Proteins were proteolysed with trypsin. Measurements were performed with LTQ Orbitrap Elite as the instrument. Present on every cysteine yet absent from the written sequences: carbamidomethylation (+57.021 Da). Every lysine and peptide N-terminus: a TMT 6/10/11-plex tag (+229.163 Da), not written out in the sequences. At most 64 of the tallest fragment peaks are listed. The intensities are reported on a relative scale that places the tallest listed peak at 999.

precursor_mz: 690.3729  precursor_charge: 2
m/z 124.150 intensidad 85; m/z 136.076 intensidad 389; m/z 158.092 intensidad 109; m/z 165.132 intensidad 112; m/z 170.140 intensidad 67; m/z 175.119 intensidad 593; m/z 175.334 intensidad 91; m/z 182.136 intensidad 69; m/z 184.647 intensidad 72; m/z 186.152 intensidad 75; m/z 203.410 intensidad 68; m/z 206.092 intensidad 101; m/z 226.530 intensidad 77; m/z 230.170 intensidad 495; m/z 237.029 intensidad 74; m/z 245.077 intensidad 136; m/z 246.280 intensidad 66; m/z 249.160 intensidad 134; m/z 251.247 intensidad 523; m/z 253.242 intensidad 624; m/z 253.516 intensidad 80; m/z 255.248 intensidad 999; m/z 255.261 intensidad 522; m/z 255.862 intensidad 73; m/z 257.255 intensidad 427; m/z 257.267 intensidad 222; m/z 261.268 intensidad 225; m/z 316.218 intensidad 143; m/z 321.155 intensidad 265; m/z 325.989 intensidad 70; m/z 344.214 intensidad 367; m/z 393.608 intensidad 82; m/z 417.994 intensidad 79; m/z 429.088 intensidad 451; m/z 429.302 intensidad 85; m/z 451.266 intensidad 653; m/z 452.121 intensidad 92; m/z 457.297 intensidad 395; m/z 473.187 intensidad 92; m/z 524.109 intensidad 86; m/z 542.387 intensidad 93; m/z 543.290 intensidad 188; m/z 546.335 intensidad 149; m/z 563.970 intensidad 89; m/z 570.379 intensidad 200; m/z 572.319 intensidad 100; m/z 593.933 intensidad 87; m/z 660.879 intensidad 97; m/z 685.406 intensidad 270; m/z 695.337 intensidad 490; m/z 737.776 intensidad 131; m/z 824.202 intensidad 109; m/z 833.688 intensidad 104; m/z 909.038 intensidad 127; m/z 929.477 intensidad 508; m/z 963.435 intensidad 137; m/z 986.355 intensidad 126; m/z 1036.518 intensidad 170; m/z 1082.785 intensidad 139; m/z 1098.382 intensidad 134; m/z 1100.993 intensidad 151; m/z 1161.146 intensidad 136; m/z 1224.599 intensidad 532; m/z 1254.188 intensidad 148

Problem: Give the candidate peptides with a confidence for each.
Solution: NLIDEDLYR (secure)

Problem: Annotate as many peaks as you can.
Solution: imm. Y 136.076; y1-NH3 158.092; y1 175.119; intact tag 230.170; a1 316.218; y2-NH3 321.155; b1 344.214; a2 429.302; y3 451.266; b2 457.297; int(IDED) 473.187; a3 542.387; b3 570.379; b4 685.406; y5 695.337; b6 929.477

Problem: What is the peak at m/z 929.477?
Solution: The peak at m/z 929.477 comes from b6, that is, the first 6 residues (NLIDED), charge 1+.